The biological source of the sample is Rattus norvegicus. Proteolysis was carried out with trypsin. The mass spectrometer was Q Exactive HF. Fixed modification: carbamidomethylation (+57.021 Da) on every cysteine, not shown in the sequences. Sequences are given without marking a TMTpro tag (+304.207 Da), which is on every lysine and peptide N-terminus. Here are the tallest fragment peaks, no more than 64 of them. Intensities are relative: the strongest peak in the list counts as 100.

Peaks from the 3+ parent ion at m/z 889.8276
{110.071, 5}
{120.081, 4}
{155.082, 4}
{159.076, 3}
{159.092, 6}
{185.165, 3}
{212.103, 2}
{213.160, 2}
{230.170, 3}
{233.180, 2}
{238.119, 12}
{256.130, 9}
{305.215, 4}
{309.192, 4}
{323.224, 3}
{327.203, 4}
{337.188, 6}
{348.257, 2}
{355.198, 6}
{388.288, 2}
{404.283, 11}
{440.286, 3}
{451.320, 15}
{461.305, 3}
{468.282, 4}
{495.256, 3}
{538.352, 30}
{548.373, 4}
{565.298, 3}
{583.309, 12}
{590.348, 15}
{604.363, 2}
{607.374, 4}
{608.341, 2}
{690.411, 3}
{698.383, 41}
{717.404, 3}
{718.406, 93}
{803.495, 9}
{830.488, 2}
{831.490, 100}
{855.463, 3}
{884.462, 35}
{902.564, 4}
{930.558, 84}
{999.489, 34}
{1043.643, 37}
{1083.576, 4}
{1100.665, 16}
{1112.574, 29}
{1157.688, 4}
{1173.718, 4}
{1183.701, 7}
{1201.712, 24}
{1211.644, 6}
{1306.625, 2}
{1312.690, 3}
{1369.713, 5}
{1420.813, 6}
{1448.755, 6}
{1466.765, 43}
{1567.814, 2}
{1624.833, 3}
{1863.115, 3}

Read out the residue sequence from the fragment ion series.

Precursor: m/z 889.8276; charge: 3+; neutral mass: 2666.461 Da.

Stepping through the y ions from the C-terminus, beginning from water plus a proton (19.018):
y1 451.320: +432.302 = K(+304.21)
y2 538.352: +87.032 = S
y3 698.383: +160.031 = C(+57.02)
y4 884.462: +186.079 = W
y5 999.489: +115.027 = D
y6 1112.574: +113.085 = L/I
y7 1211.644: +99.070 = V
y8 1312.690: +101.046 = T
y9 1369.713: +57.023 = G
y10 1466.765: +97.052 = P
y11 1567.814: +101.049 = T
y12 1624.833: +57.019 = G
Taking the last y ion from MH+ leaves 1042.64 = an unread stretch

Reading the b ions from the N-terminus, with a proton (1.007) as the start:
b1 404.283: +403.276 = V with the terminal +304.21
b2 461.305: +57.022 = G
b3 590.348: +129.043 = E
b4 718.406: +128.058 = Q
b5 831.490: +113.084 = L/I
b6 930.558: +99.068 = V
b7 1043.643: +113.085 = L/I
b8 1100.665: +57.022 = G
b9 1201.712: +101.047 = T

For the matched peptide, VGEQIVIGTPGTVLDWCSK, the calculated mass is 2666.460 Da. The mass differences alone cannot distinguish L from I.

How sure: near certain, 99%
Fragment ions: int(PG) 155.082, int(GT) 159.076, imm(W) 159.092, int(IV-CO) 185.165, int(IV) 213.160, int(GTP-H2O) 238.119, int(GTP) 256.130, intact tag 305.215, int(PGTV) 355.198, b1+ 404.283, y1+ 451.320, b2+ 461.305, int(PGTVL) 468.282, y2+ 538.352, int(PGTVLD) 583.309, b3+ 590.348, a4+ 690.411, y3+ 698.383, b4+ 718.406, a5+ 803.495, b5+ 831.490, y4+ 884.462, a6+ 902.564, b6+ 930.558, y5+ 999.489, b7+ 1043.643, b8+ 1100.665, y6+ 1112.574, a9+ 1173.718, b9-H2O+ 1183.701, b9+ 1201.712, y7+ 1211.644, y8+ 1312.690, y9+ 1369.713, y10-H2O+ 1448.755, y10+ 1466.765, y11+ 1567.814, y12+ 1624.833